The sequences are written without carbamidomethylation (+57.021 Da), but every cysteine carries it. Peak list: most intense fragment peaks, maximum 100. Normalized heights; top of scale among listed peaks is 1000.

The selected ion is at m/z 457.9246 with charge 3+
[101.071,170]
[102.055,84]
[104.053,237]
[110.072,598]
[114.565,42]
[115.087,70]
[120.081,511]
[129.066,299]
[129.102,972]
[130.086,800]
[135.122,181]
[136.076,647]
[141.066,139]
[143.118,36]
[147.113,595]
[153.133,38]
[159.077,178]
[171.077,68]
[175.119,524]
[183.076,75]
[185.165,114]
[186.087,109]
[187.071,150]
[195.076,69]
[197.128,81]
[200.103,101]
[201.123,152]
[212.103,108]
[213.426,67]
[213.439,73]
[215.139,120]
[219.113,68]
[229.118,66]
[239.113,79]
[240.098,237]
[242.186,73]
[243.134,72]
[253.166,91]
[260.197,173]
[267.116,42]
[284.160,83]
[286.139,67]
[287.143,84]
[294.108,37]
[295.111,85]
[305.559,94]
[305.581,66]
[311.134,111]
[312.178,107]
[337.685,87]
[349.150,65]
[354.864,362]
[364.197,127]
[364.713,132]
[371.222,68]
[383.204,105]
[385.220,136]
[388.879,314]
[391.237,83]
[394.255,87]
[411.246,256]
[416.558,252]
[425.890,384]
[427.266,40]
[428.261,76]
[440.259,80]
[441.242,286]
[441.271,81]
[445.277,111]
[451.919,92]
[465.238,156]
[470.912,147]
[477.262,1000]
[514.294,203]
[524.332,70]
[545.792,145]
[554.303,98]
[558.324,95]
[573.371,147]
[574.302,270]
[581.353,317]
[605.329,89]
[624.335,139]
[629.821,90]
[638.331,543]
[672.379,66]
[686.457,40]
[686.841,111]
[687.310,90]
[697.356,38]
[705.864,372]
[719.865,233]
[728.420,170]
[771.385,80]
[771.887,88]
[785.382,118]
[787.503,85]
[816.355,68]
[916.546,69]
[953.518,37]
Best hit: QQAQETLKNALK
Confidence in the match: confident, 99%
PTMs: none
Calculated monoisotopic mass: 1370.7518 Da
Intensity explained: 24%
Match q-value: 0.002
Measured neutral mass: 1370.752 Da
Residues the ladder does not order: A3-Q4, N9-A10
Explained peaks:
101.071 → a1+
102.055 → immonium E
129.102 → y1-H2O+
130.086 → y1-NH3+
147.113 → y1+
239.113 → b2-H2O+
240.098 → b2-NH3+
242.186 → y2-H2O+
260.197 → y2+
311.134 → b3-NH3+
394.255 → y7++
427.266 → y4-H2O+
445.277 → y4+
451.919 → precursor-H2O+++
514.294 → y9-NH3++
558.324 → y10++
573.371 → y5+
686.457 → y6+
787.503 → y7+
916.546 → y8+

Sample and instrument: The material is from Mus musculus. Digestion: trypsin. Fragmentation: HCD.